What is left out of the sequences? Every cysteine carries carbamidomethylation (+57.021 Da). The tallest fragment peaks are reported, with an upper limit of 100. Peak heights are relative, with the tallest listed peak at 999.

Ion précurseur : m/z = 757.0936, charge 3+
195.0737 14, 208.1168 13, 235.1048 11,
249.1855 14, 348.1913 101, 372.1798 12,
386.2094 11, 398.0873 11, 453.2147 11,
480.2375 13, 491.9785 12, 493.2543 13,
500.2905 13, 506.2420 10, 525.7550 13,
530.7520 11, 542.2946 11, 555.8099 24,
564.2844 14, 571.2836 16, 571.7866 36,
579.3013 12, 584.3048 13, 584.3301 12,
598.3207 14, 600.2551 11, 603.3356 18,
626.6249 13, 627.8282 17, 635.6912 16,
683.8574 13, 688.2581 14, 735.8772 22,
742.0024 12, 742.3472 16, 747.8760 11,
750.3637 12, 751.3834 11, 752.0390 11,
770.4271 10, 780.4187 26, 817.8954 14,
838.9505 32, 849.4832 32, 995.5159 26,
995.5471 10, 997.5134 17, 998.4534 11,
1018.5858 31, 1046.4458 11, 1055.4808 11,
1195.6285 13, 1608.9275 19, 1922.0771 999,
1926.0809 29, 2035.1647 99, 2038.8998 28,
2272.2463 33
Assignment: AYIPQSLWPAVKEQLIADVK [low, 60%]; or none of these [low, 40%]
Assigned peaks:
1922.08 y17
2035.16 y18
235.10 b2
348.19 b3
208.12 y4-NH3^2+

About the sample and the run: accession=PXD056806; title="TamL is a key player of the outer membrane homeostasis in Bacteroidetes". Taxon: Flavobacterium johnsoniae. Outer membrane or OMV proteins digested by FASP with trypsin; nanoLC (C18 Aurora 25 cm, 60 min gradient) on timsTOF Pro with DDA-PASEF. Conditions of this sample: medium: CYE medium. Cleavage enzyme: trypsin. The data come from timsTOF Pro.